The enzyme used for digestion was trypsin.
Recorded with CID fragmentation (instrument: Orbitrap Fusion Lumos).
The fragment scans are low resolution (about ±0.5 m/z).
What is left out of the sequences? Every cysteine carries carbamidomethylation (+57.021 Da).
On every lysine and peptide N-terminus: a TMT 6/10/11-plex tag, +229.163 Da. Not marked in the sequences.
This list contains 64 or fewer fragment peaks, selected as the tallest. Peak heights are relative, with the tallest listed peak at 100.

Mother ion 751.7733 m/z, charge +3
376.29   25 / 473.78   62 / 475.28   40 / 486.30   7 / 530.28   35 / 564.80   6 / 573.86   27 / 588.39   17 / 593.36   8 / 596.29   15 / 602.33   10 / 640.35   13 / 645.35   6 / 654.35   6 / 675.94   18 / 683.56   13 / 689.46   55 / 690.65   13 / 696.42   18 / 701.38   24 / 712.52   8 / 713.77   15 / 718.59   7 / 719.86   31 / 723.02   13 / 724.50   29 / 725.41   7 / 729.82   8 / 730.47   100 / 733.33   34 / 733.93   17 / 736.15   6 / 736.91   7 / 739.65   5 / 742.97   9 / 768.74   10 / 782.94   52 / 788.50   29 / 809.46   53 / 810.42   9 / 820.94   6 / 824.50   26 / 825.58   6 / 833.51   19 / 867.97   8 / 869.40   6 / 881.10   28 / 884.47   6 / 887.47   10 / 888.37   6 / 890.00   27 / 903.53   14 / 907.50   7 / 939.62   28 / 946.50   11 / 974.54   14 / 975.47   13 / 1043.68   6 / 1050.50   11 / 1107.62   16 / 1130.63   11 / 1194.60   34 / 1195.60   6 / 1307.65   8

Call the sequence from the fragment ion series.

The precursor ion (m/z 751.7733, charge 3+) has a neutral mass of 2252.298 Da.

y series, C-terminal end first, starting from the mass of water plus a proton (19.018):
y1 376.29: +357.27 = K(+229.16)
y2 475.28: +98.99 = V
y3 588.39: +113.11 = L/I
y4 689.46: +101.07 = T
y5 788.50: +99.04 = V
y6 903.53: +115.03 = D
y7 1050.50: +146.97 = maybe F, or M(+15.99)
y8 1107.62: +57.12 = G
y9 1194.60: +86.98 = S
y10 1307.65: +113.05 = L/I
What remains between the final y ion and the whole peptide (MH+)? 945.66 = a gap, left open

For the b series, read from the N-terminus and start from a proton (1.007):
b(n) 486.30: +485.29 = maybe Q + Q, after taking off the terminal +229.16
b(n) 696.42: +210.12 = a mass that would fit L/I + P
b(n) 809.46: +113.04 = L/I
b(n) 946.50: +137.04 = H

Partial sequence: [485.29 Da][210.12 Da]LHLSG[146.97 Da]DVTLVK. L is written for L/I.

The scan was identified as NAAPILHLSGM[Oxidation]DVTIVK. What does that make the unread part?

[TMT6plex]-NAA weighs 485.280, for the gap of 485.29.
PI weighs 210.137, for the gap of 210.12.
M[Oxidation] weighs 147.035, for the gap of 146.97.
Total: 2252.297 Da calculated, 2252.298 Da from the precursor.

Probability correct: 0.99
Ion assignments: 376.29 y1, 473.78 b7^2, 475.28 y2, 486.30 b3, 530.28 b8^2, 564.80 b9-H2O^2, 573.86 b9^2, 588.39 y3, 593.36 b10-H2O^2, 602.33 b10^2, 645.35 y10-H2O^2, 654.35 y10^2, 675.94 b11^2, 689.46 y4, 690.65 y4 M+1, 696.42 b5, 723.02 y11^2, 724.50 b12-H2O^2, 733.33 b12^2, 782.94 b13^2, 788.50 y5, 809.46 b6, 810.42 b6 M+1, 824.50 b14-H2O^2, 833.51 b14^2, 881.10 b15-H2O^2, 884.47 y14^2, 890.00 b15^2, 903.53 y6, 939.62 b16^2, 946.50 b7, 1050.50 y7, 1107.62 y8, 1194.60 y9, 1195.60 y9 M+1, 1307.65 y10